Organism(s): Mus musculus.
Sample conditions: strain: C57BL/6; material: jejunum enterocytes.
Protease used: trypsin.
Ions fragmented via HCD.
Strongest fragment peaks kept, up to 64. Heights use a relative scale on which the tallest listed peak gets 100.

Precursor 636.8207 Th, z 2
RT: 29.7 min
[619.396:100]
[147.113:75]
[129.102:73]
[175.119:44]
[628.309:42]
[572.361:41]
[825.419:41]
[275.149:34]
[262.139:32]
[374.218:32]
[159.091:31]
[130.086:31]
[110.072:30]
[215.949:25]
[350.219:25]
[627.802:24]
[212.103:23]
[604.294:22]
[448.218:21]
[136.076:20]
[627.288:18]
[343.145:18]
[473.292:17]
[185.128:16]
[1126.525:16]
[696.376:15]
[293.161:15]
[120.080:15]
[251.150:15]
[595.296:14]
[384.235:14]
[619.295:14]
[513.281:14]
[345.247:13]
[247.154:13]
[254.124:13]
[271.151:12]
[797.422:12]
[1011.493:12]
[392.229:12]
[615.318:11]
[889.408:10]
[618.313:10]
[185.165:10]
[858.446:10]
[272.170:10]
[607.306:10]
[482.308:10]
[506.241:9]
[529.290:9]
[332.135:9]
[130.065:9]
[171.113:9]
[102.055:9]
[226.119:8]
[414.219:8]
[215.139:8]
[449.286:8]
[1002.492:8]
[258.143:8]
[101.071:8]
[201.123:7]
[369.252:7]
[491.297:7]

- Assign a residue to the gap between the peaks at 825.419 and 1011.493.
  Peak-to-peak difference 186.074; matches tryptophan (W), residue mass 186.079.

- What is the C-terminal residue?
  That is lysine (K).

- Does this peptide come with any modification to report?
  No, there is none to report.

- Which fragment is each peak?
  {"imm. Q": 101.071, "imm. E": 102.055, "y1-H2O": 129.102, "y1-NH3": 130.086, "y1": 147.113, "imm. W": 159.091, "b2-NH3": 254.124, "y2": 262.139, "b2": 271.151, "b3": 384.235, "y3": 448.218, "precursor-NH3 2+": 628.309, "b6": 696.376, "a7": 797.422, "b7": 825.419, "y7": 889.408, "y8": 1002.492, "b8": 1011.493, "b9": 1126.525}

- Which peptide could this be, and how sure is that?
  NRLPSQEWDK
ID confidence: 99%
Alternatives: n/a